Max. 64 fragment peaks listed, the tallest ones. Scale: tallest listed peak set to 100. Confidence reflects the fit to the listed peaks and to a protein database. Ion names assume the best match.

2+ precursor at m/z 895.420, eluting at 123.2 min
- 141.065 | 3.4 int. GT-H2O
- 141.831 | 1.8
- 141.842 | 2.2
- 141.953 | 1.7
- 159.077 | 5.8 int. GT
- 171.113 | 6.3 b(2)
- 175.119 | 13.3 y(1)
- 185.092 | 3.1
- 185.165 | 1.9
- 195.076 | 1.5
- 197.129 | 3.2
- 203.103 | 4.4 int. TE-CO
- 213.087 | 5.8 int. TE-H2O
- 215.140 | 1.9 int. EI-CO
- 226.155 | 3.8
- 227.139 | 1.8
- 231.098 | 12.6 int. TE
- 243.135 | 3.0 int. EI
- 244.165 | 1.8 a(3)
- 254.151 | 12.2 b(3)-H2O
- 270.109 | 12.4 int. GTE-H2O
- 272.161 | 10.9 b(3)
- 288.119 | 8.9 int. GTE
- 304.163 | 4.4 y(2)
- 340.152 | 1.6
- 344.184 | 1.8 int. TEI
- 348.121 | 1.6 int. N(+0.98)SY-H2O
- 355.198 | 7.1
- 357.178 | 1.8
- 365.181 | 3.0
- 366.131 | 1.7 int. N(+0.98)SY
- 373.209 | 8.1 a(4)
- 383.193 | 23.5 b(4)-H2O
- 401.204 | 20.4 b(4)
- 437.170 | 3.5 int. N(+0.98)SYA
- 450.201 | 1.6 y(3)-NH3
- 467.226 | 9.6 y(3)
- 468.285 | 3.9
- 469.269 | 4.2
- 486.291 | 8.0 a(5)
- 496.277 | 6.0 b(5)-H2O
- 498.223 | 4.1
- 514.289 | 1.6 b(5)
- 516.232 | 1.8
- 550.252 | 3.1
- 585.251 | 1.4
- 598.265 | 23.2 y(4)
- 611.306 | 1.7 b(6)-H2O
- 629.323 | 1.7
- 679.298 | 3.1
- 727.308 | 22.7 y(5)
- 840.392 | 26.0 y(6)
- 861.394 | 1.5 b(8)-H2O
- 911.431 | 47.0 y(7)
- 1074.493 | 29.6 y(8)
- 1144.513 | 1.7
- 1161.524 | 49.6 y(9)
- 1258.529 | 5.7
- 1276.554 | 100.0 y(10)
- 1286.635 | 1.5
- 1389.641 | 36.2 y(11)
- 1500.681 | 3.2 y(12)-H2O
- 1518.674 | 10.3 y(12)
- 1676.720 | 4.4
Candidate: LGTEIN(+0.98)SYALEMYER [99%]
Elemental formula: C78H120N18O28S; Monoisotopic mass: 1788.8240 Da; Intensity explained: 88%; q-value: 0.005; Protein match: McrA (mcrA, G3EKH7); Residues: 49-63; Order not fixed by the main ion series: L1-G2

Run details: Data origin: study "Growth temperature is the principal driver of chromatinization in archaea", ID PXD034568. Anaerobic 10-day cultures pelleted; PreOmics iST kit lysis, sonication, Trypsin/LysC digestion; 100 µg loaded. Label-free DDA on Q Exactive with nano- or micro-flow C18 LC, positive mode, HCD top-12/top-10. The sample: organism: Methanomassiliicoccus luminyensis; strain: DSM 25720; material: cells; extract: whole cell extract; time: 10 days growth. The enzyme used for digestion was trypsin. Acquisition: HCD on Q Exactive.